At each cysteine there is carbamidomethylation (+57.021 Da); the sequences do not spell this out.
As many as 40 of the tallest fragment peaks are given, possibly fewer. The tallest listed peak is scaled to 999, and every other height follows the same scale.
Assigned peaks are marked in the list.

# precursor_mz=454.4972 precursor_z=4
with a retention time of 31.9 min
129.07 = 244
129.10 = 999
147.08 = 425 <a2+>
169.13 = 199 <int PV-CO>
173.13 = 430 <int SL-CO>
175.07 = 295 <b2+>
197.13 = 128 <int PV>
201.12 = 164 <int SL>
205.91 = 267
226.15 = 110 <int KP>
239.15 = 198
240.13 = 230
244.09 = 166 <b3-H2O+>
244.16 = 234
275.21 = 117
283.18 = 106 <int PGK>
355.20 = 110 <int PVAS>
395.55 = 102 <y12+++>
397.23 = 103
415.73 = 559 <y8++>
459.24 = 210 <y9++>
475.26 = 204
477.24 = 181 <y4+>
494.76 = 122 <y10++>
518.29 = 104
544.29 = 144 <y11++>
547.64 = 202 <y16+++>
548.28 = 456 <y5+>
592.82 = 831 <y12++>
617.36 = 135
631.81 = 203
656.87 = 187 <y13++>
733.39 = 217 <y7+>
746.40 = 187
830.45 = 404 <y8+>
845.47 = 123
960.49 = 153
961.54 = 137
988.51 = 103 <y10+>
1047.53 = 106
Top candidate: SSSLQKPVASPGKASSQR [99%]
Mods: none
Formula: C75H131N25O27
Calculated monoisotopic mass: 1813.9646 Da
Precursor mass error: -2.7 ppm
Intensity explained: 61%
Cleavages seen: 10 of 17
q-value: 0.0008
Species: Homo sapiens
Measured neutral mass: 1813.960 Da
Specificity: one end was not made by the enzyme
Order not shown by the fragments: S3-Q5, G12-K13, S15-R18

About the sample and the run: Species listed for the study: Homo sapiens and Mus musculus. The enzyme used for digestion was trypsin. Analysis was carried out on Q Exactive.